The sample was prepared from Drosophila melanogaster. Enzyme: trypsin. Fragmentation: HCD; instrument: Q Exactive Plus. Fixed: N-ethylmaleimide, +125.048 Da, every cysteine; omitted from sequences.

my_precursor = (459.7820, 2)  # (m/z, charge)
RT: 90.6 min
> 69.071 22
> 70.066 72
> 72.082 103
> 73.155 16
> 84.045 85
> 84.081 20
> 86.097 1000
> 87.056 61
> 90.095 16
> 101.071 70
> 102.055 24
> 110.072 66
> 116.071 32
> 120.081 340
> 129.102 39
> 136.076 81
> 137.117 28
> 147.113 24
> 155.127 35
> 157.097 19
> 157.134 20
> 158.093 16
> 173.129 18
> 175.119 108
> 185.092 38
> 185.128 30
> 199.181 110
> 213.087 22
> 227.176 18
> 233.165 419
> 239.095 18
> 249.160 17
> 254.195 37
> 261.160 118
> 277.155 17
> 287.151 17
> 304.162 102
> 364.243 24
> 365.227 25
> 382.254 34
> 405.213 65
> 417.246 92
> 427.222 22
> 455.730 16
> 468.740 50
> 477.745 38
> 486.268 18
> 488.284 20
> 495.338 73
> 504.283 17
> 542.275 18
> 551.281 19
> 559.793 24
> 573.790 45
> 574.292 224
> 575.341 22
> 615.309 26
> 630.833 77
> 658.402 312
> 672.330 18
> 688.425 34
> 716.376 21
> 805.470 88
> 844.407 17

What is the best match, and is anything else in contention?
LFYLQVK(+8) [99%]

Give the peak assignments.
155.127,y1
254.195,y2
382.254,y3
495.338,y4
658.402,y5
805.470,y6
261.160,b2
137.117,y1-H2O
364.243,y3-H2O
365.227,y3-NH3
233.165,a2
249.160,internal YL-CO
277.155,internal YL
405.213,internal YLQ
504.283,internal YLQV
72.082,imm(V)
84.045,imm(Q-NH3)
86.097,imm(L/I)
101.071,imm(Q)
120.081,imm(F)
136.076,imm(Y)

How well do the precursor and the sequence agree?
A theoretical m/z of 459.7806 puts the error at +3.1 ppm.

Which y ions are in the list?
y1, y2, y3, y4, y5 and y6.

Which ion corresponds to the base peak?
The identity of the m/z 86.097 peak is imm(L/I): the immonium ion of leucine or isoleucine.

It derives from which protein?
Moesin/ezrin/radixin homolog 1 (Moe, P46150), residues 102 to 108 (other genes whose proteins hold it: 1).